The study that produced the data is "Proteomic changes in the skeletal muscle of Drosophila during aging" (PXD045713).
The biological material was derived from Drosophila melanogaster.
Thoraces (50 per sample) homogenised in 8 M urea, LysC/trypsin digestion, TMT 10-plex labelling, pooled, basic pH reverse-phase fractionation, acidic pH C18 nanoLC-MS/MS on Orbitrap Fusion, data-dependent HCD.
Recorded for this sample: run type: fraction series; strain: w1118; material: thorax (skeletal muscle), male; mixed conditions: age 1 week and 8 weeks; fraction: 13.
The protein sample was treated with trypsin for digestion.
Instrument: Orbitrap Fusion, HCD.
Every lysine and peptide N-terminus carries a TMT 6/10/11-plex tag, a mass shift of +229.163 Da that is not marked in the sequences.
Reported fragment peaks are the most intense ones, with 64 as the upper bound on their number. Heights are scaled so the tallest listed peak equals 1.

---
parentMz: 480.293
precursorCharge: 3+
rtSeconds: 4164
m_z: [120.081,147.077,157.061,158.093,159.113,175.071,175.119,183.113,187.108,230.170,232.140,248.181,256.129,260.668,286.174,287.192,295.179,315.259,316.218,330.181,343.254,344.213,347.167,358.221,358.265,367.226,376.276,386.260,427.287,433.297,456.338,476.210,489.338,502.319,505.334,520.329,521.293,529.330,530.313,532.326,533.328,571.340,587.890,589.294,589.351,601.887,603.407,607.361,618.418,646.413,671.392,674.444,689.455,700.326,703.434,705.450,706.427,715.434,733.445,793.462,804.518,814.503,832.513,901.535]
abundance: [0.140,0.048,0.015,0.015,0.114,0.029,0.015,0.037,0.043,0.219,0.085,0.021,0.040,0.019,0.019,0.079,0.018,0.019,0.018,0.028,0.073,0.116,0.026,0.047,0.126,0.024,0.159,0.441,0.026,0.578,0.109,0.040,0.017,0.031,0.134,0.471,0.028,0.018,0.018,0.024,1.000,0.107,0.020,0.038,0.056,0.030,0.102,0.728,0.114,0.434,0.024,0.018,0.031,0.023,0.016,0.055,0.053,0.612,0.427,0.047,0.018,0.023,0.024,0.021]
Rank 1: GVFISVSSGK
Confidence in the match: confident, 99%
Alternatives: -
Calculated monoisotopic mass: 1437.8597 Da
Explained intensity: 83%
Backbone bonds with an ion: 9 of 9
Source protein: Lectin type C (lectin-28C, Q9VLW1)
Residues: 208-217
Organism: Drosophila melanogaster
Order not shown by the fragments: none
What each peak is: 120.08 -> immonium F, 147.08 -> internal SS-28, 157.06 -> internal SS-18, 159.11 -> internal SV-28, 175.07 -> internal SS, 187.11 -> internal SV, 230.17 -> whole tag, 260.67 -> y3^2, 287.19 -> b1, 295.18 -> y4-18^2, 358.27 -> a2, 376.28 -> y1, 386.26 -> b2, 433.30 -> y2, 502.32 -> y3-18, 505.33 -> a3, 520.33 -> y3, 533.33 -> b3, 589.35 -> y4-18, 607.36 -> y4, 618.42 -> a4, 646.41 -> b4, 705.45 -> a5, 706.43 -> y5, 715.43 -> b5-18, 733.45 -> b5, 793.46 -> y6, 804.52 -> a6, 814.50 -> b6-18, 832.51 -> b6, 901.54 -> b7-18